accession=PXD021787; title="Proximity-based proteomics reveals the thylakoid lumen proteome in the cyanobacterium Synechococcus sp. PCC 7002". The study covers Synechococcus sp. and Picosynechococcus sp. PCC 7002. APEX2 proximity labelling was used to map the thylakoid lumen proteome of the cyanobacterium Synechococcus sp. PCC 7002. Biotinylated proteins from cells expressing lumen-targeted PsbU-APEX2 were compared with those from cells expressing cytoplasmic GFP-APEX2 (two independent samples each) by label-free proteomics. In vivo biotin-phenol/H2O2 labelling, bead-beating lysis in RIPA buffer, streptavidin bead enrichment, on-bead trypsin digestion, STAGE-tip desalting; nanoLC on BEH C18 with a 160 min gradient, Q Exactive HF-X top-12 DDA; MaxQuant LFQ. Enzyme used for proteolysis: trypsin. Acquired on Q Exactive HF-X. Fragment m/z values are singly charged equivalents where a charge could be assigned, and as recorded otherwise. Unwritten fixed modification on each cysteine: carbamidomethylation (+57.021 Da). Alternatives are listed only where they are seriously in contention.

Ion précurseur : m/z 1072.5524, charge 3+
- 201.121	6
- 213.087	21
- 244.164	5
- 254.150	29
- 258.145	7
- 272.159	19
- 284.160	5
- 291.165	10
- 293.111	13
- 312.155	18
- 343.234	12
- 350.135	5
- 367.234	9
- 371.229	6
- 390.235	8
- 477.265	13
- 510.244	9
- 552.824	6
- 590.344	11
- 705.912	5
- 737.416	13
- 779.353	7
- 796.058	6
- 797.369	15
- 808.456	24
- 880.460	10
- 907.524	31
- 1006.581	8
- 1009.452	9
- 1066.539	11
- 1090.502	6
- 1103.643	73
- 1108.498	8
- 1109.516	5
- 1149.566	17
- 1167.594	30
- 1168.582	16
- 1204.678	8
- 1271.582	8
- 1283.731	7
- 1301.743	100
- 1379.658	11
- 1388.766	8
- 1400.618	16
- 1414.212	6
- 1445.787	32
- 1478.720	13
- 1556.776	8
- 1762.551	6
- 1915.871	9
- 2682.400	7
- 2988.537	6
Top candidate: ISAVPFHQWTPDVYEGSPTPVVAFLSVGSK - 0.99
Modified residues: none
Precursor mass error: +0.5 ppm
Bonds covered: 21 of 29
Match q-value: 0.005
Residues the ladder does not order: I1-S2, P5-Q8, P11-D12, Y14-E15, G28-K30
Marked peaks: {"b2": 201.121, "internal PD": 213.087, "a3": 244.164, "b3-H2O": 254.150, "internal SAV": 258.145, "b3": 272.159, "y3": 291.165, "internal YE": 293.111, "internal PDV": 312.155, "a4": 343.234, "internal YEG": 350.135, "internal PVVA": 367.234, "b4": 371.229, "y4": 390.235, "y5": 477.265, "internal PFHQ": 510.244, "y6": 590.344, "y7": 737.416, "internal PFHQWT": 797.369, "y8": 808.456, "b8": 880.460, "y9": 907.524, "y10": 1006.581, "b9": 1066.539, "y11": 1103.643, "b10-H2O": 1149.566, "b10": 1167.594, "y22++": 1168.582, "y12": 1204.678, "y13-H2O": 1283.731, "y13": 1301.743, "b12": 1379.658, "y14": 1388.766, "y26-H2O++": 1414.212, "y15": 1445.787, "b13": 1478.720}